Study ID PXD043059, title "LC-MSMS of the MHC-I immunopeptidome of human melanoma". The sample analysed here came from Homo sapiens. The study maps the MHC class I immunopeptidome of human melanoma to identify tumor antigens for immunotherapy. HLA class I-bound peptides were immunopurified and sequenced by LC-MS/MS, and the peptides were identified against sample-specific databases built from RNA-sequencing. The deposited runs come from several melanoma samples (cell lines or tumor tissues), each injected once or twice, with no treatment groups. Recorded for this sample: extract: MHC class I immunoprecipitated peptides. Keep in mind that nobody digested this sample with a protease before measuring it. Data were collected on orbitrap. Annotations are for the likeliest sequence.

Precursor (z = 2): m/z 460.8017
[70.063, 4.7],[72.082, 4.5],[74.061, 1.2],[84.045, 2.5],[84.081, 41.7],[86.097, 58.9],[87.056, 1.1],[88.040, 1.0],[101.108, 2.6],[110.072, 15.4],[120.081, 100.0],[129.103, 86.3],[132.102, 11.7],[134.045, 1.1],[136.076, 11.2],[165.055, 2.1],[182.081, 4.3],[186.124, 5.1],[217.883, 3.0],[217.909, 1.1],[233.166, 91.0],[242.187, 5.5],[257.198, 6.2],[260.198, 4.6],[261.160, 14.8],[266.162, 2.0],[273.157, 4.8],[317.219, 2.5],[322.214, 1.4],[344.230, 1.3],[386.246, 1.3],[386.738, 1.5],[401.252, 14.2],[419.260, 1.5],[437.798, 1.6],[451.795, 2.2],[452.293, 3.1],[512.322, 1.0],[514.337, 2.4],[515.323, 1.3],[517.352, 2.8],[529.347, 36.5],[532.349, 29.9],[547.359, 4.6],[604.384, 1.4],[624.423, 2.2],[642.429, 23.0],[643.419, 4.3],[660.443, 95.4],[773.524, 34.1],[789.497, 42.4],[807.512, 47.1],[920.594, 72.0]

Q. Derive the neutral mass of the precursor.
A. It comes to 919.589 Da, via (m/z − 1.00728) × 2.

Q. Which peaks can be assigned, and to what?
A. 84.081: imm K-17, 86.097: imm L/I, 101.108: imm K, 120.081: imm F, 132.102: y1, 186.124: GK internal, 233.166: a2, 242.187: y2-18, 257.198: KK internal, 260.198: y2, 261.160: b2, 273.157: KSG internal, 317.219: y3, 322.214: y6-17^2, 344.230: KKS internal, 386.246: y4-18, 386.738: b7-17^2, 401.252: KKSG internal, 451.795: parent-18^2, 452.293: parent-17^2, 514.337: y5-18, 515.323: y5-17, 517.352: b4, 532.349: y5, 604.384: b5, 642.429: y6-18, 643.419: y6-17, 660.443: y6, 773.524: y7, 789.497: b7, 920.594: parent

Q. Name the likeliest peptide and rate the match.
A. {"FLKKSGKL": "99%"}

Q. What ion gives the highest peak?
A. The ion at m/z 120.081 is imm F, corresponding to the immonium ion of phenylalanine.

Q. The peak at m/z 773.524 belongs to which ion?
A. m/z 773.524 represents y7, namely the last 7 residues (LKKSGKL), charge 1+.

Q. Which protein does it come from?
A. Small ribosomal subunit protein eS19 (RPS19, P39019), residues 21 to 28.

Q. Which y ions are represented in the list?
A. y1, y2, y3, y5, y6 and y7.